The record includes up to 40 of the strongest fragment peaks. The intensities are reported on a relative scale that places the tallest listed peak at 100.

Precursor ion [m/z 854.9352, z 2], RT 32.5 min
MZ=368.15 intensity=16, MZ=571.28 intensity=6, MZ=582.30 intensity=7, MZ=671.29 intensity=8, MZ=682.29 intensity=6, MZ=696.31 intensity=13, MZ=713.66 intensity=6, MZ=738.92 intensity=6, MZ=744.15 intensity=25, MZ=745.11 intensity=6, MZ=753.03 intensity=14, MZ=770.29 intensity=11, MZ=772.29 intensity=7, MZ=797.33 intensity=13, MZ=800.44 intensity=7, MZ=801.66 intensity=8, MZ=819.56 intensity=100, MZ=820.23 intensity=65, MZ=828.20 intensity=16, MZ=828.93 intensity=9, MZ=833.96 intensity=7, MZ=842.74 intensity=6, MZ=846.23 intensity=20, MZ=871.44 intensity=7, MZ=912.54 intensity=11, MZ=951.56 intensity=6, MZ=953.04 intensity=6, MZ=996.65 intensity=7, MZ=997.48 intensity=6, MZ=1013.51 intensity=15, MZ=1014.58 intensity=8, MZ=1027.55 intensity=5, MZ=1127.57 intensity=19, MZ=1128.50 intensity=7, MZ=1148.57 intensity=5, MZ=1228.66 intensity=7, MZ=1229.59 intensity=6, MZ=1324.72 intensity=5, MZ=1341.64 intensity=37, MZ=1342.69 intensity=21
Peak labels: y3 at 368.15 | y5 at 582.30 | y6 at 696.31 | y7 at 797.33 | b6 at 671.29 | b8 at 912.54 | b9 at 1013.51 | b10 at 1127.57 | b11 at 1228.66 | b12 at 1341.64 | b13²⁺ at 753.03 | b9-NH3 at 996.65 | b12-NH3 at 1324.72 | precursor-H2O²⁺ at 846.23 | b9 isotope at 1014.58 | b10 isotope at 1128.50 | b11 isotope at 1229.59 | b12 isotope at 1342.69
Candidate: LEEIADKITNTIYGE
Match confidence: 99%
Calculated monoisotopic mass: 1707.8567 Da; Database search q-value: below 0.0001; Stretches of unproven order: L1-D6, K7-I8, G14-E15

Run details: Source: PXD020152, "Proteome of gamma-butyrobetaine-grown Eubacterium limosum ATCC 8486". The sample was sourced from Eubacterium limosum. Sample details: strain: ATCC 8486; genome: CP019962.1; material: cells; treatment: gamma-butyrobetaine as growth substrate; dose: 50 mM; medium: defined anaerobic low salt medium. The protein sample was treated with trypsin for digestion. Data acquired on Orbitrap Fusion. The fragment scans are low resolution (about ±0.5 m/z).